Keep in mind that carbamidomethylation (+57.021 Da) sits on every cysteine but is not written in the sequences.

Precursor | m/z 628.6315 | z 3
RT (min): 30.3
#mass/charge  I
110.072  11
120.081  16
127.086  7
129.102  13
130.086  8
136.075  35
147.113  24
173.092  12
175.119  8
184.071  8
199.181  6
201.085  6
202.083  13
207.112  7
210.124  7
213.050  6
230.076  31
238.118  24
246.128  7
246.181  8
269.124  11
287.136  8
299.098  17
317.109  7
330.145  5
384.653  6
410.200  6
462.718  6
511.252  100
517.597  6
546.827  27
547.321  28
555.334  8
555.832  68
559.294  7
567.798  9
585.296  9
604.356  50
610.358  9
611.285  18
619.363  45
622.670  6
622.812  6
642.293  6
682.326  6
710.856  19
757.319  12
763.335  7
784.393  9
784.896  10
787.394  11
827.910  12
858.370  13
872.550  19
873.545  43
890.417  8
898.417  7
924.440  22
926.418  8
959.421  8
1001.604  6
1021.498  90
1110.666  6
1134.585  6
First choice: NDSFGTQLPPMHQQQR
Match confidence: firm
PTMs: none; Molecular formula: C79H122N26O26S; Mass error: -0.9 ppm; Protein's organism: Homo sapiens; Observed mass: 1882.873 Da
Assignments:
175.12 y1
559.29 y4
924.44 y7
1021.50 y8
511.25 y8^2+
1134.59 y9
567.80 y9^2+
710.86 y12^2+
784.39 y13^2+
827.91 y14^2+
230.08 b2
317.11 b3
213.05 b2-NH3
299.10 b3-H2O
202.08 a2
269.12 GTQ-H2O internal
287.14 GTQ internal
110.07 imm(H)
120.08 imm(F)
784.90 y13^2+ iso1

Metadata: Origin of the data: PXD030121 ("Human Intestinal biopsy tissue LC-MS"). Sample origin: Homo sapiens. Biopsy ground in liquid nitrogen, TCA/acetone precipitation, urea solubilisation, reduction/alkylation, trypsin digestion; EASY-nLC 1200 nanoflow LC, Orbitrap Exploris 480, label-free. Protein cleavage by trypsin. Spectra were recorded on Orbitrap Exploris 480 using HCD fragmentation.